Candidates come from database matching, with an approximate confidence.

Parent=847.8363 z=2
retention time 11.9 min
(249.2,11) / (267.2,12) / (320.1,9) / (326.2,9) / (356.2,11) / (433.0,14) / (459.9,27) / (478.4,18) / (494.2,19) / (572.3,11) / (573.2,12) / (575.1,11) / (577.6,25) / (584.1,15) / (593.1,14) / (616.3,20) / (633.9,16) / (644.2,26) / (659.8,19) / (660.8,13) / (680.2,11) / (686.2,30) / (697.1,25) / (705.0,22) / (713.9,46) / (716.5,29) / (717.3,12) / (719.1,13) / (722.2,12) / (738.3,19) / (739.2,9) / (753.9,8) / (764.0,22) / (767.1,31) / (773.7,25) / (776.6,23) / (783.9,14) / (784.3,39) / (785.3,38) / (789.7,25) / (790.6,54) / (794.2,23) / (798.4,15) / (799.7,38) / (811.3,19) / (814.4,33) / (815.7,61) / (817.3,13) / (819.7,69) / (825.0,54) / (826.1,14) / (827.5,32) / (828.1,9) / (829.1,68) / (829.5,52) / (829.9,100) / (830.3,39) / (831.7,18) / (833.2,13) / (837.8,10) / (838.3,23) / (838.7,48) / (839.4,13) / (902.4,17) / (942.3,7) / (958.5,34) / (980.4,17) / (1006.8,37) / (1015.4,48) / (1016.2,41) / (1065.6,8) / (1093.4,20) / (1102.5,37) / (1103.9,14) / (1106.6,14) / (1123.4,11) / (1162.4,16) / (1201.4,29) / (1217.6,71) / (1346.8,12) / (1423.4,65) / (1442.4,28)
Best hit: SGCTEDSGGGQGSGGGEPR
Posterior probability: 0.99
Alternative assignments: none found
PTMs: none
Formula: C62H99N23O31S
Theoretical neutral mass: 1693.6598 Da
Mass error: -1.0 ppm
Backbone bonds with an ion: 7 of 18
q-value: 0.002
Source protein: IMP dehydrogenase (Impdh1, F6XXH9)
Species: Mus musculus
Neutral mass: 1693.658 Da
Stretches of unproven order: S1-E5, G10-S13, G14-E17, P18-R19
Ions assigned: 572.3: y(6), 958.5: y(11), 1015.4: y(12), 1102.5: y(13), 1217.6: y(14), 593.1: b(6), 680.2: b(7), 794.2: b(9), 1123.4: b(13), 1423.4: b(17), 575.1: b(6)-H2O, 719.1: b(8)-H2O, 833.2: b(10)-H2O, 1162.4: b(14)-H2O, 838.7: precursor-H2O++

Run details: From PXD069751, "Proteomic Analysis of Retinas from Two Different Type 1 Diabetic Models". The sample under study is from Mus musculus. Sample conditions: material: retina. Protein digestion was performed with trypsin. Acquired on Orbitrap Eclipse with CID. MS2 resolution: low (0.5 m/z tolerance).